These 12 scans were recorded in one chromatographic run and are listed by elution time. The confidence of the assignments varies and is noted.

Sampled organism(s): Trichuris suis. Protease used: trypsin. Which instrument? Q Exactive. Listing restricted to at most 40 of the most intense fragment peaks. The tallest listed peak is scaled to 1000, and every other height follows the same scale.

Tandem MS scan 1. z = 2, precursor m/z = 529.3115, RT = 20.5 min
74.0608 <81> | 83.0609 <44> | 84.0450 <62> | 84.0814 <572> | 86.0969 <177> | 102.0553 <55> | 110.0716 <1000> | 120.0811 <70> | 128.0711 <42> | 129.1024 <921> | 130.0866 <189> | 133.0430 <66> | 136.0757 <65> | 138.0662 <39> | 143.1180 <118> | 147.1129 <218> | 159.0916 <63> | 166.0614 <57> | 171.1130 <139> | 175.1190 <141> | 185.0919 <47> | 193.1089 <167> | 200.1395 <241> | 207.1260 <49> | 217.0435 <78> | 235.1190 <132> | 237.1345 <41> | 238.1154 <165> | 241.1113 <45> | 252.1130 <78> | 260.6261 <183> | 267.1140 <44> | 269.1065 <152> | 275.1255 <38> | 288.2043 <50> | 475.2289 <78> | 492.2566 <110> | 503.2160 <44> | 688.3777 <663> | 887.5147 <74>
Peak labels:
175.12  y1
492.26  y4
688.38  y6
887.51  y8
171.11  b2
475.23  y4-NH3
143.12  a2
84.08  imm K-NH3
136.08  imm Y
Plausible peptides: {"AVAKPVPGYR": 0.70}

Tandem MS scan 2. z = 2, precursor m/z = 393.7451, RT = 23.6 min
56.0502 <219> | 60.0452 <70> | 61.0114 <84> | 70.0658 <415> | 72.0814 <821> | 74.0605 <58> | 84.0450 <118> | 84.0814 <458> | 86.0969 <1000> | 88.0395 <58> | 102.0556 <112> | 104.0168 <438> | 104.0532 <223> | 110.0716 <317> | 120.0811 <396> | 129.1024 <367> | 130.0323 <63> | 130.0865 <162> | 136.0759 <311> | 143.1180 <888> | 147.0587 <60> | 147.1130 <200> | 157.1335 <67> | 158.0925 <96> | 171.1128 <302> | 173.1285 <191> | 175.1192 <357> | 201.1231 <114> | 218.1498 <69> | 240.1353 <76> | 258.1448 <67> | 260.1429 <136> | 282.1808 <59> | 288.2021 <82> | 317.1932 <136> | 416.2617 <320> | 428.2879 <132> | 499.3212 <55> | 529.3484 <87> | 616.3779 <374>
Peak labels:
175.12  y1
288.20  y2
416.26  y4
529.35  y5
258.14  b2
158.09  y1-NH3
240.14  b2-H2O
84.05  imm E-H2O
84.08  imm K-NH3
86.10  imm L/I
102.06  imm E
Plausible peptides: {"KELGALR": 0.30, "KELGAIR": 0.30}
I/L variants: identical fragment masses.

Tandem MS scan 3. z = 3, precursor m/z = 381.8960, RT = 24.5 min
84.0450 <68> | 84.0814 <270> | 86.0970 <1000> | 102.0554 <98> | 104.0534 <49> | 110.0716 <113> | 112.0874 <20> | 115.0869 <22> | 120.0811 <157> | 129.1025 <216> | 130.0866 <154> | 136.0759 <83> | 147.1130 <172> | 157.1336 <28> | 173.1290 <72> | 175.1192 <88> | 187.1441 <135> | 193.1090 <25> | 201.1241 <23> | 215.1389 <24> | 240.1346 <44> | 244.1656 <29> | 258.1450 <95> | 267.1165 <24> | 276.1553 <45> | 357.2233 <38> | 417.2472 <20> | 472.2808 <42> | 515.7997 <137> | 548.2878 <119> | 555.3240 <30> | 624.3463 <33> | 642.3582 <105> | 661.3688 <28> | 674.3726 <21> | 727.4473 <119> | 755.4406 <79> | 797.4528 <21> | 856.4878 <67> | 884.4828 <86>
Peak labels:
147.11  y1
276.16  y2
674.37  y6
472.28  y8++
515.80  y9++
201.12  b2
755.44  b7
129.10  y1-H2O
130.09  y1-NH3
258.15  y2-H2O
173.13  a2
727.45  a7
357.22  int(SLR)
84.05  imm E-H2O
84.08  imm K-NH3
86.10  imm L/I
102.06  imm E
112.09  imm R-NH3
Plausible peptides: {"ISLRPTSIEK": 0.98}
Molecular formula: C50H90N14O16; Precursor error: +0.2 ppm; Order not fixed by the main ion series: L3-R4, P5-S7

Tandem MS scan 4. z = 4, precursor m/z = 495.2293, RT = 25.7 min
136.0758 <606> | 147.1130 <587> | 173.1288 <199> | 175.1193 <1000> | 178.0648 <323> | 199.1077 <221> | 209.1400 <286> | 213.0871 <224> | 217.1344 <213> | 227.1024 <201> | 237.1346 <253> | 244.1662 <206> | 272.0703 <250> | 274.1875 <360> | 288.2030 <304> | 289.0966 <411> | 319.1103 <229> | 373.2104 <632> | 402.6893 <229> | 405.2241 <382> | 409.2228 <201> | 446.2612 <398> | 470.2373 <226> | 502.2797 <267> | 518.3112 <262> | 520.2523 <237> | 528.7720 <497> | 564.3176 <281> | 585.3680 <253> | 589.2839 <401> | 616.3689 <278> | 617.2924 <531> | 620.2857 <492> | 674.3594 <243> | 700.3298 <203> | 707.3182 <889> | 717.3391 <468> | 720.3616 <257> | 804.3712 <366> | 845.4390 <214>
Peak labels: none made
Plausible peptides: not identified

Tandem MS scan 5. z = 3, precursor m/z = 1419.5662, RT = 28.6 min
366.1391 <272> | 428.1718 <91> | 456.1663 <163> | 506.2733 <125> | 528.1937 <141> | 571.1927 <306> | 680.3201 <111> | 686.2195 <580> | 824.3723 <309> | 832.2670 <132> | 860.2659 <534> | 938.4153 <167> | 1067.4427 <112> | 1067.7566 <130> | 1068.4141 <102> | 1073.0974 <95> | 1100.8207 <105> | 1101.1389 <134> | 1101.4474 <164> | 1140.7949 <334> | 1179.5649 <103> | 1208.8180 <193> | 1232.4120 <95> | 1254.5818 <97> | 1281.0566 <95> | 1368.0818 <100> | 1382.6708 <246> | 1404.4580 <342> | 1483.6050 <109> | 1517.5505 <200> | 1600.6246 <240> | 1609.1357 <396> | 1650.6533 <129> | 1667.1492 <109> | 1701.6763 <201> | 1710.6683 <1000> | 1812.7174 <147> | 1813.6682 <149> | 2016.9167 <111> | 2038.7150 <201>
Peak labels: none made
Plausible peptides: not identified

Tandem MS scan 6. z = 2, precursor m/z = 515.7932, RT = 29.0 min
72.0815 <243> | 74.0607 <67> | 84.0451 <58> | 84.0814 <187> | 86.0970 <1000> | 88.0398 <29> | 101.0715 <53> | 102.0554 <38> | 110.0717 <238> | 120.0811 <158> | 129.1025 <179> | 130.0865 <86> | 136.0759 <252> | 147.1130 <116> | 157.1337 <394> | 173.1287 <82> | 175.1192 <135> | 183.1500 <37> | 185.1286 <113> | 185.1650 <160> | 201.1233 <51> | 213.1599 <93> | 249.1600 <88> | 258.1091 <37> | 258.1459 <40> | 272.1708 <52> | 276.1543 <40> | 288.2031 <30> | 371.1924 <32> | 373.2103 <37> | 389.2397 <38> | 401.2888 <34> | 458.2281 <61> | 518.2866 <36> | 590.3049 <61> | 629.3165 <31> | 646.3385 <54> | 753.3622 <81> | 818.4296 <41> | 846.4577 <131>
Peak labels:
147.11  y1
276.15  y2
389.24  y3
518.29  y4
646.34  y5
846.46  y7
185.13  b2
129.10  y1-H2O
130.09  y1-NH3
258.15  y2-H2O
629.32  y5-NH3
157.13  a2
173.13  int(LS-CO)
201.12  int(LS)
258.11  int(QE)
371.19  int(LQE)
458.23  int(SLQE)
84.05  imm E-H2O
84.08  imm K-NH3
86.10  imm L/I
101.07  imm Q
102.06  imm E
Plausible peptides: {"ALSLQEIEK": 0.98}
Molecular formula: C45H79N11O16; Precursor error: +1.2 ppm; Order not fixed by the main ion series: A1-L2, S3-L4

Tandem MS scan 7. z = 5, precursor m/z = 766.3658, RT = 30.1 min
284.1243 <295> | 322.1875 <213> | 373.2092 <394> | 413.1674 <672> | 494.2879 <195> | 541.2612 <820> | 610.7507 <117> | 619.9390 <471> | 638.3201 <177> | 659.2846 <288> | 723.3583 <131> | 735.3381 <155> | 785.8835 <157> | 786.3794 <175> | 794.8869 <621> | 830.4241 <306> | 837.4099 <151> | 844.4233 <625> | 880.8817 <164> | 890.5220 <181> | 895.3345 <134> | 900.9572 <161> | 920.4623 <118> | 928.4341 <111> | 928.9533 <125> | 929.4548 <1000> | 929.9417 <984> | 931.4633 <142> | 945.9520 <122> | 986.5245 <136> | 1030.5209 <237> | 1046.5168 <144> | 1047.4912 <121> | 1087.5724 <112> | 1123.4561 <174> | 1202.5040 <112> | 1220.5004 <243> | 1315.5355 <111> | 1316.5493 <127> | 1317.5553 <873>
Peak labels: none made
Plausible peptides: none found

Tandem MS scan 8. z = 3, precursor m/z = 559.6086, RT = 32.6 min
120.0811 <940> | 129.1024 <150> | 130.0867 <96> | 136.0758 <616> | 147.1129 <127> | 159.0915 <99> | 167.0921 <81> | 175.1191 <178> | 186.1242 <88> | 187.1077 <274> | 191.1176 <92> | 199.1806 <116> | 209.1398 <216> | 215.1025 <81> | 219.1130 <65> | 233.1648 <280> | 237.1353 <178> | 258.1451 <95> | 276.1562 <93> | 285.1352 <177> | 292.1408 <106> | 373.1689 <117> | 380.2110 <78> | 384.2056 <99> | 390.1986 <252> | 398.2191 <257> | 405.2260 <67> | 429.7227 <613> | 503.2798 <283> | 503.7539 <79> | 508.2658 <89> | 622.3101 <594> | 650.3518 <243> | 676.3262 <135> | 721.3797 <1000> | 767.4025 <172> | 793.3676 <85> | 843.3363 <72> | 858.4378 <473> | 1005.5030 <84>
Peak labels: none made
Plausible peptides: unassigned
A peptide near this m/z would explain some peaks: IFHVNWFR/2 at m/z 559.80, with y1 175.12, b3 398.22, y3 508.27, y4 622.31, y5 721.38, y6 858.44, y7 1005.50

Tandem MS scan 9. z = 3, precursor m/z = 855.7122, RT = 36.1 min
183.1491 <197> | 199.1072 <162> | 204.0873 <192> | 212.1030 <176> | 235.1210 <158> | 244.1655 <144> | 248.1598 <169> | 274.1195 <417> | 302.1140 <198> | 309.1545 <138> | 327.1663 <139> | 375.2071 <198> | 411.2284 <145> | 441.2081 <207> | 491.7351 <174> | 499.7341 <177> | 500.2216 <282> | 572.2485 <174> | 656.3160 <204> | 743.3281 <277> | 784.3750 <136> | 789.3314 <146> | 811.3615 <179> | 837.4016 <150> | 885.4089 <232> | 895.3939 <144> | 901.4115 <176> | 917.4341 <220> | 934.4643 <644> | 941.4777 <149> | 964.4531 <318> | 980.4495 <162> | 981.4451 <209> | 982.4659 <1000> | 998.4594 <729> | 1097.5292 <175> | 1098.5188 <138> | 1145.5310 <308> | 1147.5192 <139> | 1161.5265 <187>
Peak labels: none made
Plausible peptides: unknown

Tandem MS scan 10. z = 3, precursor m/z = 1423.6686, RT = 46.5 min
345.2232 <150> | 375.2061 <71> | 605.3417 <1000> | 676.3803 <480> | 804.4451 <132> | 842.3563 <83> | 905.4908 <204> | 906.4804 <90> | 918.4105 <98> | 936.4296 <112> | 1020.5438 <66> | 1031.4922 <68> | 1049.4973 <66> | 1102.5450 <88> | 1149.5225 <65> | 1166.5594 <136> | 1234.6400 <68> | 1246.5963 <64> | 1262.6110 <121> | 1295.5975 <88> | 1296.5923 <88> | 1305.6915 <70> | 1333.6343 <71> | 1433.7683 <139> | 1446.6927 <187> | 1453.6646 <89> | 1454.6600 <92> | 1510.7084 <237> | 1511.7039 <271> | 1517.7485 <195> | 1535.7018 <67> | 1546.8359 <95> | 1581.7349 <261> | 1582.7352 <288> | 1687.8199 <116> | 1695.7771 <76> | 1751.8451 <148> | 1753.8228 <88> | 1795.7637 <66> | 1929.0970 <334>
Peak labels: none made
Plausible peptides: unidentified

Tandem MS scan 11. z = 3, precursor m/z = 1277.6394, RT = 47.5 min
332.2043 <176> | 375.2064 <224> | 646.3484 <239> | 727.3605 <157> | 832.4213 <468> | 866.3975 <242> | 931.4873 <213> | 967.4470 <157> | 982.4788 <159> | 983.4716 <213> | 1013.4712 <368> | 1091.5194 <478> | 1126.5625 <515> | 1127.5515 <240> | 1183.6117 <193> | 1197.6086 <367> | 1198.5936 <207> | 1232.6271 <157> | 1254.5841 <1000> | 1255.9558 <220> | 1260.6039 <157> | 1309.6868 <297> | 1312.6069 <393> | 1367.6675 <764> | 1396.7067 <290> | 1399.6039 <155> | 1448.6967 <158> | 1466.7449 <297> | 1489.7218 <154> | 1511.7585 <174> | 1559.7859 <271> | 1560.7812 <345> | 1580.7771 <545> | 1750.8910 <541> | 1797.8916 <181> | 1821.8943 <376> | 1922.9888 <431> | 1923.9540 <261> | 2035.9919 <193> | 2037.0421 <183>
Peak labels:
646.35  y5
832.42  y7
931.49  y8
1091.52  y9
1254.58  y10
1367.67  y11
1466.74  y12
1580.78  y13
1750.89  y15
1821.89  y16
1922.99  y17
1797.89  y33++
866.40  b8
1013.47  b9
1126.56  b10
1197.61  b11
1312.61  b12
1232.63  b24++
1448.70  y12-H2O
332.20  b3-H2O
Plausible peptides: {"HVLNESDAFIADKVNAALTAGLNVIYC(cam)VGETLQER": 0.90}
Molecular formula: C167H268N46O55S; Precursor error: -9.0 ppm; Order not fixed by the main ion series: H1-V2, L3-A8, K13-L18, G21-L22, G29-E30, T31-R35

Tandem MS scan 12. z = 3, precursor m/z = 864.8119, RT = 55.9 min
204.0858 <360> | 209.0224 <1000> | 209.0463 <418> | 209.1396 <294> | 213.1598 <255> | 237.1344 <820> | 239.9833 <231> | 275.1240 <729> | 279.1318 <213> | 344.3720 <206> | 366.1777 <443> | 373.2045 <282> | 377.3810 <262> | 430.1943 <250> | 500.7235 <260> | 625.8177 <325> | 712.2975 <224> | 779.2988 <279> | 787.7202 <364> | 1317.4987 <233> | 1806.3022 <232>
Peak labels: none made
Plausible peptides: no peptide assigned